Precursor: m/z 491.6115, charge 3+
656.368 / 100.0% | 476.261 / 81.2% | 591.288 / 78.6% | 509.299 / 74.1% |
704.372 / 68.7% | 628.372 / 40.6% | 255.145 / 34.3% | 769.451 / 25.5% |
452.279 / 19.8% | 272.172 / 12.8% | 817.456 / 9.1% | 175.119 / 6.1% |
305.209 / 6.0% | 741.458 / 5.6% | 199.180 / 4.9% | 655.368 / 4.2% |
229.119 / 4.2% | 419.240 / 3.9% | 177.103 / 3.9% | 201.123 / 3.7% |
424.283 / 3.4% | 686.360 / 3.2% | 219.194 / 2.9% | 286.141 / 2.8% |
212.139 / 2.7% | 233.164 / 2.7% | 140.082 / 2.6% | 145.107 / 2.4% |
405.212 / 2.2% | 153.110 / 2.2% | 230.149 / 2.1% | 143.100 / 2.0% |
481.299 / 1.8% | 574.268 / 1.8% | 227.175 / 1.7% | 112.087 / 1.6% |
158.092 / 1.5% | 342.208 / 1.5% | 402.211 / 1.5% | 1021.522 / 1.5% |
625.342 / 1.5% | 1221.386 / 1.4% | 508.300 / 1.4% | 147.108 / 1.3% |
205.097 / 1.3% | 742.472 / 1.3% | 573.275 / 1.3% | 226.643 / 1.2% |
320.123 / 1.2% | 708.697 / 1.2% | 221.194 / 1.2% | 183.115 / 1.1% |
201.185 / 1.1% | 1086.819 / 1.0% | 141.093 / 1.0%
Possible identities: {"[+304.2054]-FGFILDGFPR": "99%"}
Formula: C65[13C]7H105N16[15N]O16
Calculated mass: 1471.8130 Da
Share of listed intensity explained: 92%
Protein match: Adenylate kinase active site lid domain-containing protein (PTTT1_LOCUS12853, A0A8J9T915)
Protein's organism: Phaeodactylum tricornutum
Measured neutral mass: 1471.813 Da
Order not shown by the fragments: none
Assigned peaks:
112.087,imm(R-NH3)
158.092,y1-NH3
175.119,y1
177.103,int GF-CO
199.180,int IL-CO
201.123,int LD-CO
205.097,int GF
227.175,int IL
229.119,int LD
255.145,y2-NH3
272.172,y2
286.141,int LDG
320.123,int DGF
402.211,y3-NH3
419.240,y3
424.283,a1
452.279,b1
476.261,y4
509.299,b2
573.275,y5-H2O
591.288,y5
628.372,a3
656.368,b3
686.360,y6-H2O
704.372,y6
741.458,a4
769.451,b4
817.456,y7

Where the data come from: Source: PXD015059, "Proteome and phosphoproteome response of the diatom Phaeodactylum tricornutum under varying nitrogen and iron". Sample: Phaeodactylum tricornutum. Recorded for this sample: material: cells. Protease: trypsin. Run on LTQ Orbitrap Velos.